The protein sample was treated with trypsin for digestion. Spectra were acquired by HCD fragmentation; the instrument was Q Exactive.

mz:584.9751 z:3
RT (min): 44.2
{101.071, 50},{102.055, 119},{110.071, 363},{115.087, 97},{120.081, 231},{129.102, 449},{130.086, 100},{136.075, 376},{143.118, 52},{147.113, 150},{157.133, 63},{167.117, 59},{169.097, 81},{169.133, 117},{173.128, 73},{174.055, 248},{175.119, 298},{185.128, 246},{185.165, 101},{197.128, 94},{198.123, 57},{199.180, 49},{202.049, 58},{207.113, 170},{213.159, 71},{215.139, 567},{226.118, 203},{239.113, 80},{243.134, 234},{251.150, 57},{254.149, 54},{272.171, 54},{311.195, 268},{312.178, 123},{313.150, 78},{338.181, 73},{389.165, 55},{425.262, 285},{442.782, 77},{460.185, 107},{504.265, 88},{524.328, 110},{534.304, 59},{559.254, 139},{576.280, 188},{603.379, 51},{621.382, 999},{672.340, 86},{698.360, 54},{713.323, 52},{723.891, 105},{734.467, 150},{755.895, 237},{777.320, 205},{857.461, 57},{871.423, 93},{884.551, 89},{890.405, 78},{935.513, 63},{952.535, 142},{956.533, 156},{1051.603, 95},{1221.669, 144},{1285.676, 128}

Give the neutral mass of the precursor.
1751.903 Da, the result of (m/z minus 1.00728) times 3.

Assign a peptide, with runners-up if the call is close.
LEPQSM(ox)VW(diox)LPVLHR [highly likely, 90%]

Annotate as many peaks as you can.
mz,ion
175.119,y1 +R
312.178,y2 +H
425.262,y3 +L
524.328,y4 +V
621.382,y5 +P
311.195,y5^2+
734.467,y6 +L
952.535,y7 +W(diox)
1051.603,y8 +V
1285.676,y10 +SM(ox)
755.895,y12^2+ +PQ
504.265,y12^3+
243.134,b2 +LE
935.513,y7-17
1221.669,y10-64
698.360,y11-18^2+
723.891,y12-64^2+
215.139,a2
169.133,int(PV-28)
185.165,int(VL-28)
197.128,int(PV)
198.123,int(PQ-28)
213.159,int(VL)
226.118,int(PQ)
251.150,int(LH)
313.150,int(PQS)
460.185,int(PQSM(ox))
559.254,int(PQSM(ox)V)
777.320,int(PQSM(ox)VW(diox))
101.071,immonium Q
102.055,immonium E
110.071,immonium H